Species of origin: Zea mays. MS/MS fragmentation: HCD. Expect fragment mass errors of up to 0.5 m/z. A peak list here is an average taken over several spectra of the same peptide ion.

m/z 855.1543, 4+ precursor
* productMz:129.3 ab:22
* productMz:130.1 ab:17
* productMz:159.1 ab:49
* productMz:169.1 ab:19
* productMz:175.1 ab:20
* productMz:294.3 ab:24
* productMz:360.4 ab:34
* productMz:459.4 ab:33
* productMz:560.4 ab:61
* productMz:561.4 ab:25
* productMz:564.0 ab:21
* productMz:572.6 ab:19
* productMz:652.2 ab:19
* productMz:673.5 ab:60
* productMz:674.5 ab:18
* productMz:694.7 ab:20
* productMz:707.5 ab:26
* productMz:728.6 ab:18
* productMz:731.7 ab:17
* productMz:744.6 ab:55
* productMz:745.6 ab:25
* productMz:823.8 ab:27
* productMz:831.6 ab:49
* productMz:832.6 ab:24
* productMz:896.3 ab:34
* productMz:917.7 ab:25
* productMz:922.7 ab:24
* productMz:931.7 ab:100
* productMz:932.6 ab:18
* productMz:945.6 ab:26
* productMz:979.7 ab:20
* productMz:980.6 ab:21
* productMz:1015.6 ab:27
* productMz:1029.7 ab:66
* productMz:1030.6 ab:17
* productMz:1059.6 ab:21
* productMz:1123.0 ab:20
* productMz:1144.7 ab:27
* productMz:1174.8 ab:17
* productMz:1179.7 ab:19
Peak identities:
imm. W: 159.1
b2: 294.3
y3: 360.4
y4: 459.4
y5: 560.4
y5 13C: 561.4
y6: 673.5
y6 13C: 674.5
y7: 744.6
y7 13C: 745.6
y8: 831.6
y8 13C: 832.6
b17++: 896.3
b18++: 931.7
y9: 945.6
b19++: 980.6
b20++: 1029.7
y10: 1059.6
b21++: 1123.0
b11: 1144.7
Match: HRPSSGSNSSFWTTN[Deamidated]SGAPVWNNNSALTVGQR
Assignment confidence: 0.65
Next best: HRPSSGSNSSFWTTNSGAPVWN[Deamidated]NNSALTVGQR (0.25)
The fragments leave the site open.
From protein: Catalase isozyme 1 (CAT1, P18122)
Position in protein: 6-37